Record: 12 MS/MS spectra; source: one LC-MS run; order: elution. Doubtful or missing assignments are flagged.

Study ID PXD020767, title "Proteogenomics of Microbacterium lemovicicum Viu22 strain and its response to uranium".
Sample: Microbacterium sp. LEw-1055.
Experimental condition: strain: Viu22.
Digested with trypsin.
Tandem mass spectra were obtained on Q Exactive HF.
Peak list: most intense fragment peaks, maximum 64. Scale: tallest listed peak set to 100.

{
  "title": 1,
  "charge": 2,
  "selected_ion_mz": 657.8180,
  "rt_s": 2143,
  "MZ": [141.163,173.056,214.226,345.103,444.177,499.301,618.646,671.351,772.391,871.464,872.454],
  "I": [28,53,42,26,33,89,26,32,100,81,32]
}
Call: GDGDVVTGDQPVR
Est. probability: 99%
Formula: C53H87N17O22 | Bond coverage: 6 of 12 | Residues whose order the peaks leave open: G1-D2, G3-D4, G8-D9, Q10-R13
Peak annotations:
173.06  b_2
345.10  b_4
444.18  b_5
499.30  y_4
671.35  y_6
772.39  y_7
871.46  y_8

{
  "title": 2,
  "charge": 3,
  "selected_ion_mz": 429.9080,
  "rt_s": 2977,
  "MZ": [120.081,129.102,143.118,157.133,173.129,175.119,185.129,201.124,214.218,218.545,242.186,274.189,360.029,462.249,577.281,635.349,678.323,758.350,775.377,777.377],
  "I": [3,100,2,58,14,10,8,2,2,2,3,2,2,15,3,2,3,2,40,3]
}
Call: AISLKPTDGMVR
Est. probability: 99%
Formula: C55H98N16O17S | Bond coverage: 7 of 11 | Residues whose order the peaks leave open: A1-I2, S3-K5, G9-M10
Peak annotations:
157.13  a_2
173.13  int. IS-28
175.12  y_1
185.13  b_2
201.12  int. IS
242.19  int. LK
274.19  y_2
462.25  y_4
577.28  y_5
678.32  y_6
758.35  y_7-17
775.38  y_7

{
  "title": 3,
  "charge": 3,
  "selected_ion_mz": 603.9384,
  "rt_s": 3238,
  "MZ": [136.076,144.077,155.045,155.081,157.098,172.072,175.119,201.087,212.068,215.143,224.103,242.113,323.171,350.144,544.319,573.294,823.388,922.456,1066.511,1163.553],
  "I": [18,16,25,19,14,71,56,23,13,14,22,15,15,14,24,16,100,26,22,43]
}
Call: NGGTMADPGSVSYNFHR
Est. probability: 90%
Formula: C76H112N24O26S | Bond coverage: 7 of 16 | Residues whose order the peaks leave open: N1-G2, G3-D7, G9-S10, S12-Y13, N14-H16
Peak annotations:
136.08  Y immonium
144.08  a_2
155.05  b_2-17
155.08  int. PG
172.07  b_2
175.12  y_1
212.07  b_3-17
224.10  int. PGS-18
242.11  int. PGS
573.29  y_4
823.39  y_6
922.46  y_7
1066.51  y_9
1163.55  y_10

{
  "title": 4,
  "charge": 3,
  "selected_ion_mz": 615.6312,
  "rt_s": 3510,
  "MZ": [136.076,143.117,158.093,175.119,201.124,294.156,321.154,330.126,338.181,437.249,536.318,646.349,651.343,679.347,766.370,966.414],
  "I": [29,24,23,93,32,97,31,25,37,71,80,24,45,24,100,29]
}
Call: VGHVNATGDDLDDVVYR
Est. probability: 99%
Formula: C78H121N23O29 | Bond coverage: 9 of 16 | Residues whose order the peaks leave open: V1-H3, V4-T7, G8-D10
Peak annotations:
136.08  Y immonium
158.09  y_1-17
175.12  y_1
294.16  b_3
321.15  y_2-17
330.13  int. DDV
338.18  y_2
437.25  y_3
536.32  y_4
651.34  y_5
679.35  b_7
766.37  y_6
966.41  b_10

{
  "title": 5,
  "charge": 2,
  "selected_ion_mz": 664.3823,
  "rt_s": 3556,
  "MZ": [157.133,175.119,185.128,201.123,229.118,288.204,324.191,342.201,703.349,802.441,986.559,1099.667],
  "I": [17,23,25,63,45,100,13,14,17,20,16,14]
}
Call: EVIALAAEKDLR
Est. probability: 90%
Formula: C58H102N16O19 | Bond coverage: 5 of 11 | Residues whose order the peaks leave open: E1-V2, A4-L5, A6-D10
Peak annotations:
157.13  int. IA-28
175.12  y_1
185.13  int. IA
201.12  a_2
229.12  b_2
288.20  y_2
324.19  b_3-18
342.20  b_3
802.44  y_7
986.56  y_9

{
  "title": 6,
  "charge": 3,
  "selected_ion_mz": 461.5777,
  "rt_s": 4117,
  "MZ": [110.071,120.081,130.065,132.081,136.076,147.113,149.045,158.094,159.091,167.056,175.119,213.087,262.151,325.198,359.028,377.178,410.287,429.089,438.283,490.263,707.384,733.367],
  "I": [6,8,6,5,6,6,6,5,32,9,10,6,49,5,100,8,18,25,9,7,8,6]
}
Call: RPALPDGWLDSR
Est. probability: 99%
Formula: C61H95N19O18 | Bond coverage: 8 of 11 | Residues whose order the peaks leave open: R1-A3, P5-D6
Peak annotations:
158.09  y_1-17
159.09  W immonium
175.12  y_1
213.09  int. PD
262.15  y_2
325.20  b_3
377.18  y_3
410.29  a_4
438.28  b_4
490.26  y_4
707.38  b_7
733.37  y_6

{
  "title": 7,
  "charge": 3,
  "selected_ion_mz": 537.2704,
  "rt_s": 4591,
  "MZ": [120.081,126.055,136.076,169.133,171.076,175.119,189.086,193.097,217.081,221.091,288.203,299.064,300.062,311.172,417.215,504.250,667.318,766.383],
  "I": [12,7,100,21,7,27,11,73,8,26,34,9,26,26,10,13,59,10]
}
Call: GYEAPVNLVYSAGNR
Est. probability: 90%
Formula: C71H108N20O23 | Bond coverage: 6 of 14 | Residues whose order the peaks leave open: G1-Y2, E3-L8, A12-N14
Peak annotations:
136.08  Y immonium
175.12  y_1
193.10  a_2
221.09  b_2
311.17  int. PVN
417.22  y_4
504.25  y_5
667.32  y_6
766.38  y_7

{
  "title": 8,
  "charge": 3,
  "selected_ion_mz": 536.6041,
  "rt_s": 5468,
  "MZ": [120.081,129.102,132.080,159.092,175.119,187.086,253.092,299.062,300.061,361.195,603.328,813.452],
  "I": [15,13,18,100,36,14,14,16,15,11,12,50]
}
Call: AGWVEHDPLEIWR
Est. probability: 90%
Formula: C75H106N20O20 | Bond coverage: 4 of 12 | Residues whose order the peaks leave open: A1-D7, P8-L9, E10-I11
Peak annotations:
159.09  W immonium
175.12  y_1
253.09  int. HD
361.20  y_2
603.33  y_4
813.45  y_6

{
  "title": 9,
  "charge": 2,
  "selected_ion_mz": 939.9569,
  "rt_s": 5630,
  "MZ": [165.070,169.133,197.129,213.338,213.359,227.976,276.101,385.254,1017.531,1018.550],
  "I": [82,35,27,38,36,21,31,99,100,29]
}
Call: M(ox)QPVFQDPYGSIDPLR
Est. probability: 45%
Competing matches: M(ox)QPVFQDPYGSLDPLR (15%)
These differ only by I and L, which have the same mass.
Peak annotations for the first candidate:
169.13  int. PV-28
197.13  int. PV
276.10  b_2
385.25  y_3
1017.53  y_9

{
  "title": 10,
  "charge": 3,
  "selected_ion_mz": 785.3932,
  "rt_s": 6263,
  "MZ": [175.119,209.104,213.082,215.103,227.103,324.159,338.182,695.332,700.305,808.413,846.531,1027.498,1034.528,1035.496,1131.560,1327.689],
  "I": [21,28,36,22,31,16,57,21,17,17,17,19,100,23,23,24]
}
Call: VDISDFAAHAPVPPEIVEEYR
Est. probability: 90%
Formula: C107H160N26O34 | Bond coverage: 8 of 20 | Residues whose order the peaks leave open: V1-D2, I3-A10, P11-V12, P14-E15, V17-E19
Peak annotations:
175.12  y_1
209.10  int. AH
215.10  b_2
227.10  int. PE
338.18  y_2
695.33  y_5
808.41  y_6
1027.50  b_10
1034.53  y_8
1131.56  y_9
1327.69  y_11

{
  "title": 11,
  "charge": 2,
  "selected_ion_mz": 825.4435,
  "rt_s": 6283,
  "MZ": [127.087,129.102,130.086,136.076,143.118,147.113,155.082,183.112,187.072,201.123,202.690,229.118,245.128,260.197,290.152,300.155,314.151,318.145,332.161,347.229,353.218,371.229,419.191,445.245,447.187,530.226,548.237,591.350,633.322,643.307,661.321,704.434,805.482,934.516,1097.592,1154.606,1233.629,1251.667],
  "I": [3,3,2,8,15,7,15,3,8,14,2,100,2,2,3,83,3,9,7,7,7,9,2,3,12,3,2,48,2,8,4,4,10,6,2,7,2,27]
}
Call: IDAVPGYETLPFSLK
Est. probability: 99%
Formula: C78H120N16O23 | Bond coverage: 11 of 14 | Residues whose order the peaks leave open: I1-D2, Y7-E8, P11-F12
Peak annotations:
127.09  int. PG-28
129.10  y_1-18
130.09  y_1-17
136.08  Y immonium
147.11  y_1
155.08  int. PG
187.07  int. DA
201.12  a_2
229.12  b_2
245.13  int. PF
260.20  y_2
300.16  b_3
314.15  int. PFS-18
318.15  int. PGY
332.16  int. PFS
347.23  y_3
445.25  int. LPFS
447.19  int. PGYE
548.24  int. PGYET
591.35  y_5
661.32  int. PGYETL
704.43  y_6
805.48  y_7
1097.59  y_9
1154.61  y_10
1251.67  y_11

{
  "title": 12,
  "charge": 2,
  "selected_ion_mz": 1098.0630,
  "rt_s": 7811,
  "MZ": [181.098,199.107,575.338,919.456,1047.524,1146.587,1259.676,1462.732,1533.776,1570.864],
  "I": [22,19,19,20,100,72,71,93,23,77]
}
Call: GGTFFDPTLLVGATQDMVVAR
Est. probability: 90%
Formula: C98H155N25O30S | Bond coverage: 6 of 20 | Residues whose order the peaks leave open: G1-D6, P7-L9, G12-A13, T14-D16, M17-R21
Peak annotations:
181.10  int. PT-18
199.11  int. PT
575.34  y_5
919.46  y_8
1047.52  y_10
1146.59  y_11
1259.68  y_12
1570.86  y_15